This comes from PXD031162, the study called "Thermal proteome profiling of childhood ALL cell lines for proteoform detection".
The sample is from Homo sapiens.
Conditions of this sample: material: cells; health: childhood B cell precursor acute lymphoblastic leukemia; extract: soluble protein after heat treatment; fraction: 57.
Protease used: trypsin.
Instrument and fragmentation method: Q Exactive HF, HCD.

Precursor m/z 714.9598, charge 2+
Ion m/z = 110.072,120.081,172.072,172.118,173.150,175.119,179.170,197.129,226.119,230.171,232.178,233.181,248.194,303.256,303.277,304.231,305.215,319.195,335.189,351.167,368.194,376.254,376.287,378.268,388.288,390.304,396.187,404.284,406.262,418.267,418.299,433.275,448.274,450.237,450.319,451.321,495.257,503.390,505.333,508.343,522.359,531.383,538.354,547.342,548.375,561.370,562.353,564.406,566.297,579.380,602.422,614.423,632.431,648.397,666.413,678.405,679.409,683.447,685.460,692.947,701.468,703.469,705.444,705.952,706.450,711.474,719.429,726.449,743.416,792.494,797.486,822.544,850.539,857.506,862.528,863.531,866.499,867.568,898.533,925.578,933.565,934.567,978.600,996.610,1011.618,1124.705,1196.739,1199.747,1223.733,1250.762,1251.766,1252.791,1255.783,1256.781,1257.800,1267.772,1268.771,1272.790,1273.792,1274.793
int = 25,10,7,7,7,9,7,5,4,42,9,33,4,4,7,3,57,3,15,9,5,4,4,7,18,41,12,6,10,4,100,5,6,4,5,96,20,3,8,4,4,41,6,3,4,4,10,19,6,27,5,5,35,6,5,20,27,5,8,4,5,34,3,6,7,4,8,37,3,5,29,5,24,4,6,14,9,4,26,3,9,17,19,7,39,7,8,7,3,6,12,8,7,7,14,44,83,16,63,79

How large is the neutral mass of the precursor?
1427.905 Da, found by subtracting 1.00728 from the m/z and multiplying the difference by 2.

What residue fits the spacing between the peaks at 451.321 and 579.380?
gap=128.059; residue=glutamine (Q); residue mass=128.059

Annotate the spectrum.
120.081 immonium F | 305.215 intact tag | 390.304 a1 | 418.299 b1 | 451.321 y1 | 503.390 a2 | 531.383 b2 | 561.370 y2-H2O | 562.353 y2-NH3 | 579.380 y2 | 614.423 b3-H2O | 632.431 b3 | 685.460 b4-H2O | 703.469 b4 | 705.952 parent-H2O²⁺ | 706.450 parent-NH3²⁺ | 726.449 y3 | 797.486 y4 | 822.544 a5 | 850.539 b5 | 898.533 y5 | 978.600 b6 | 1011.618 y6

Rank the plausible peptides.
- (tmtpro)-ILTAFQK(tmtpro) (confident)

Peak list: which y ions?
y1, y2, y3, y4, y5 and y6.

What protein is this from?
Endoplasmic reticulum resident protein 29 (ERP29, P30040), residues 247 to 253.